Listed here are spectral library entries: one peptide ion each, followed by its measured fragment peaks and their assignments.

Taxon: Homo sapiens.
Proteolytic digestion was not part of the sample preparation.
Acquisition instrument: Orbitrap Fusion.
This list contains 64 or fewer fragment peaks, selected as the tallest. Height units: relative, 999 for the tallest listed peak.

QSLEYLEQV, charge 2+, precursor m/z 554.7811
  84.045: 534 [E-H2O immonium]
  86.097: 883 [L/I immonium]
  101.071: 307 [a1]
  102.055: 336 [E immonium]
  110.072: 126
  118.087: 354 [y1]
  129.067: 104
  136.076: 258 [Y immonium]
  183.114: 189
  186.125: 90
  198.089: 93 [b2-H2O]
  201.125: 62
  223.157: 188
  228.136: 381 [y2-H2O]
  229.120: 357 [y2-NH3]
  232.131: 112
  240.100: 220
  243.136: 168
  246.147: 343 [y2]
  251.152: 151
  258.111: 131
  294.148: 92
  311.174: 104 [b3-H2O]
  312.158: 106 [b3-NH3]
  340.153: 89
  358.164: 117 [y3-NH3]
  368.194: 66
  375.190: 144 [y3]
  406.200: 69 [internal LEY]
  431.191: 127
  442.204: 67
  458.229: 143 [b4]
  488.274: 65 [y4]
  488.739: 70
  490.673: 104
  539.251: 647
  546.293: 69
  568.256: 333
  584.252: 67
  589.309: 63
  603.283: 105 [b5-H2O]
  604.285: 181
  605.278: 80
  621.294: 151 [b5]
  622.296: 274
  665.310: 126
  716.369: 68 [b6-H2O]
  717.368: 207
  734.377: 179 [b6]
  735.380: 593
  778.394: 354
  842.411: 110
  846.413: 230
  861.433: 102
  863.423: 221 [b7]
  864.425: 999
  879.444: 538
  881.443: 207
  951.446: 71
  974.470: 90
  992.482: 631
  994.475: 201
  1010.469: 181
  1092.559: 373
Confidence: 0.99